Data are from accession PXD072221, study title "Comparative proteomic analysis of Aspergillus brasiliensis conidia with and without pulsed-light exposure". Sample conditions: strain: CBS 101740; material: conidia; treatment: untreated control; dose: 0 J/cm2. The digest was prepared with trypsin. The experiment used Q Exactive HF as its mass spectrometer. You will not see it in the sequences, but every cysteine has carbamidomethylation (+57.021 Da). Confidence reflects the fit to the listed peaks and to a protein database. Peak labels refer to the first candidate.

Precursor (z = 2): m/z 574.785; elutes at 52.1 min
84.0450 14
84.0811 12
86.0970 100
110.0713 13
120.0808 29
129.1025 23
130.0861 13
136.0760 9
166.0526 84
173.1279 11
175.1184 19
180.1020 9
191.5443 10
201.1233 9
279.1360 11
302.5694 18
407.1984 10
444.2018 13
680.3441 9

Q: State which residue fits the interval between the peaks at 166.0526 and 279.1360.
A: Measured gap 113.0834 versus residue mass 113.0841: a match to leucine or isoleucine (L/I).

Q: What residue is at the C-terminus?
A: That is methionine (M).

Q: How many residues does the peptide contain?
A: 11 residues.

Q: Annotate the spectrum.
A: 84.0450: E-H2O immonium | 86.0970: L/I immonium | 166.0526: y1 | 173.1279: a2 | 201.1233: b2 | 279.1360: y2 | 407.1984: y4 | 444.2018: b4

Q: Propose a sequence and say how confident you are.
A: {"LSENLNAAGLM(+15.99)": "99%"}

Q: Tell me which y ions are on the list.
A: y1, y2 and y4.